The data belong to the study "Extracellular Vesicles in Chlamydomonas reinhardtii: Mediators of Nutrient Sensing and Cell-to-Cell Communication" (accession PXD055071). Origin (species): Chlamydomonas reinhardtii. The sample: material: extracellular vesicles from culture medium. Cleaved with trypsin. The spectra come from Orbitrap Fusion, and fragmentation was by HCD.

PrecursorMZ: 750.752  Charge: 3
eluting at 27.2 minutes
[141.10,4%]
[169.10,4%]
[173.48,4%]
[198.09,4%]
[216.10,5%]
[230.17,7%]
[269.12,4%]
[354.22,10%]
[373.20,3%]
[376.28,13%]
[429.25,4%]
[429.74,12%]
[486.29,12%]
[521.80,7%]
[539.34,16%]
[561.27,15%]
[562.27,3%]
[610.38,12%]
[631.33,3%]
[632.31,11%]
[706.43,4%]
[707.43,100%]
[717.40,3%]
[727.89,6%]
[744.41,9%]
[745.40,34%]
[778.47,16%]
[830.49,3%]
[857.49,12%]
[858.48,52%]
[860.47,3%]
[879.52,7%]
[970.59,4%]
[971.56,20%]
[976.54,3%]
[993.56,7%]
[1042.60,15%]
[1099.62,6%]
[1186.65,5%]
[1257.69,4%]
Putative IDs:
1. (+229.16)-DTN(+0.98)ALLLAGSANTAPAYK(+229.16) 0.95
Mods: a TMT 6/10/11-plex tag on the N-terminus, deamidation on N3 and a TMT 6/10/11-plex tag on K18; Formula: C94[13C]8H166N22[15N]2O32; Matched intensity: 81%; Cleavages seen: 15 of 17; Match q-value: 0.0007; Neutral mass: 2249.234 Da; Order not fixed by the main ion series: D1-N3
What each peak is: 141.10 AP-CO internal, 169.10 AP internal, 198.09 NT-H2O internal, 216.10 NT internal, 230.17 tag ion, 354.22 y4++, 376.28 y1, 539.34 y2, 561.27 b3, 610.38 y3, 632.31 b4, 707.43 y4, 717.40 a5, 745.40 b5, 778.47 y5, 830.49 a6, 858.48 b6, 879.52 y6, 971.56 b7, 976.54 y7-NH3, 993.56 y7, 1042.60 b8, 1099.62 b9, 1186.65 b10, 1257.69 b11